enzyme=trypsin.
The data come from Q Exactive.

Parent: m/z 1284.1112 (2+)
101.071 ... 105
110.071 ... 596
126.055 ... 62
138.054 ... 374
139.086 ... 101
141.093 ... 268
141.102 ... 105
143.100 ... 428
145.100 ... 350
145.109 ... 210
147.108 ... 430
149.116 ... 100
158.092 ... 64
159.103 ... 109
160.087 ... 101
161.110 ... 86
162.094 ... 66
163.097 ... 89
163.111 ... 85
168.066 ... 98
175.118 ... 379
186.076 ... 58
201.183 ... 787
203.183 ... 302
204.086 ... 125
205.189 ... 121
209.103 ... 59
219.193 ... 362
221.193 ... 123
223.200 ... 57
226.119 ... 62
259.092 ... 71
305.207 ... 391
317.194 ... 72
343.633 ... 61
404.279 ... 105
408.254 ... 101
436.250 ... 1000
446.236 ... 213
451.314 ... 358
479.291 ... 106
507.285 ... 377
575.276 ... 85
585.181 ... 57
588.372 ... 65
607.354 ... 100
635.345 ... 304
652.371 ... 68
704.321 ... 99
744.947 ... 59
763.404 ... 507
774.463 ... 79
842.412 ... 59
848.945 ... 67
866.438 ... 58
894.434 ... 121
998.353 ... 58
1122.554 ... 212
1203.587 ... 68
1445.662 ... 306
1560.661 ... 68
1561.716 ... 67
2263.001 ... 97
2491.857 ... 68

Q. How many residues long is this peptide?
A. Number of residues: 19.

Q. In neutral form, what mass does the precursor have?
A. First m/z − 1.00728, then × 2: 2566.208 Da.

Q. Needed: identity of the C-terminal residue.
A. Arginine, i.e. R.

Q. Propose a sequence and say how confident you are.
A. [iTRAQ8plex]-MAQQMLDLEEQLEEEEAAR
Posterior probability: 99%

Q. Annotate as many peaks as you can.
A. [(101.071, "immonium Q"), (158.092, "y1-NH3"), (175.118, "y1"), (317.194, "y3"), (408.254, "a1"), (436.250, "b1"), (446.236, "y4"), (479.291, "a2"), (507.285, "b2"), (575.276, "y5"), (607.354, "a3"), (635.345, "b3"), (704.321, "y6"), (763.404, "b4"), (894.434, "b5"), (1122.554, "b7"), (1445.662, "y12")]